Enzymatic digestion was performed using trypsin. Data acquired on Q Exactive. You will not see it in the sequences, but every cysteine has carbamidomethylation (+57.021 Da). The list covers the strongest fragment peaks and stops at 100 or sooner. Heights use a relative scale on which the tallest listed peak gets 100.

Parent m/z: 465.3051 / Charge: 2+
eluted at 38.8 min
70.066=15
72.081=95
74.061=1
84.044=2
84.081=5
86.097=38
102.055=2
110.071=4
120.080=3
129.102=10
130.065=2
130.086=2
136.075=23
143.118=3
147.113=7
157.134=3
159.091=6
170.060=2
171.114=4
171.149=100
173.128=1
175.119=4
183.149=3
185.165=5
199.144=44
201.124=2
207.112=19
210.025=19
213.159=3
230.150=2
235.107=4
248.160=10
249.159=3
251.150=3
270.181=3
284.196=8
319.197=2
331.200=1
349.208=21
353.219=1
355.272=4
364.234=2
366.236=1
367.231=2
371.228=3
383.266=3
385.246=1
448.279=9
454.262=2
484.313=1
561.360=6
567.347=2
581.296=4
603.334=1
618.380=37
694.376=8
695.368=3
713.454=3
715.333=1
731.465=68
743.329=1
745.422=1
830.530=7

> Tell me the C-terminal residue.
K = lysine.

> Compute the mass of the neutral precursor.
The m/z less the proton mass (1.00728), all multiplied by 2, is 928.596 Da.

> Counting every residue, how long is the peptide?
9 amino acid residues.

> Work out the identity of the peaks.
y1+ +K at 147.113, y2+ +T at 248.160, y3+ +T at 349.208, y4+ +V at 448.279, y5+ +L at 561.360, y6+ +G at 618.380, y7+ +L at 731.465, y7++ at 366.236, y8+ +V at 830.530, b2+ +VV at 199.144, y1-H2O+ at 129.102, y1-NH3+ at 130.086, y2-H2O+ at 230.150, y3-H2O+ at 331.200, y7-H2O+ at 713.454, a2+ at 171.149, int. LG-CO at 143.118, int. LG at 171.114, int. VT-CO at 173.128, int. VL-CO at 185.165, int. VT at 201.124, int. VL at 213.159, int. VLG at 270.181, int. LGL at 284.196, int. GLVT at 371.228, int. VLGL at 383.266, imm(V) at 72.081, imm(T) at 74.061, imm(K-NH3) at 84.081, imm(L/I) at 86.097

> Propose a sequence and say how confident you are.
VVLGLVTTK (0.99)

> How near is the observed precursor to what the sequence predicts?
The theoretical value, m/z 465.3051, yields a relative error of -0.1 ppm.